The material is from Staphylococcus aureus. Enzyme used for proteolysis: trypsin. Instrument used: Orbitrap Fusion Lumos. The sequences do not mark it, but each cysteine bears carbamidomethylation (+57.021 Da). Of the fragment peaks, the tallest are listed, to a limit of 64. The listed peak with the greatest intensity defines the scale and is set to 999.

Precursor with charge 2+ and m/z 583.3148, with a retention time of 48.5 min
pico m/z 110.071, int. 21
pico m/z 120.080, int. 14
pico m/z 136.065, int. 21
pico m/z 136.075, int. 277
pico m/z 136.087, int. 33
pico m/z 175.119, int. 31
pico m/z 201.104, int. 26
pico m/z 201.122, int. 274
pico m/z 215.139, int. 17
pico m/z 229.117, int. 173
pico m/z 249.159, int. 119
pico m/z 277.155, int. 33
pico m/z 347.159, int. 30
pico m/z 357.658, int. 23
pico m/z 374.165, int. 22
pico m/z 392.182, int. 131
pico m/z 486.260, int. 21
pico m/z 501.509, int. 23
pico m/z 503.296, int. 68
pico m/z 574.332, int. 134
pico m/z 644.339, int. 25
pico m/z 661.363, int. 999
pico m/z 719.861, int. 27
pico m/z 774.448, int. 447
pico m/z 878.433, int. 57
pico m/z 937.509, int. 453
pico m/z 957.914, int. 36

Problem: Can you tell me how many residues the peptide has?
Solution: 10 residues in total.

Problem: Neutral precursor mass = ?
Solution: Take the m/z, subtract 1.00728, multiply what remains by 2, and you get 1164.615 Da.

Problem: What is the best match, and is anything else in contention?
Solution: {"DIYISASQIR": "99%"}

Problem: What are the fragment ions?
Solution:
136.075: Y immonium
175.119: y(1)
201.122: a(2)
229.117: b(2)
249.159: internal IY-CO
277.155: internal IY
374.165: internal SASQ
392.182: b(3)
503.296: y(4)
574.332: y(5)
644.339: y(6)-NH3
661.363: y(6)
774.448: y(7)
878.433: b(8)
937.509: y(8)

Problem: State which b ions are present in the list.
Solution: b2, b3 and b8.

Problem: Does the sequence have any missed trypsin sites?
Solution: No site was missed.

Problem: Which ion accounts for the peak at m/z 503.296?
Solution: The peak at m/z 503.296 is y(4): the last 4 residues (SQIR), charge 1+.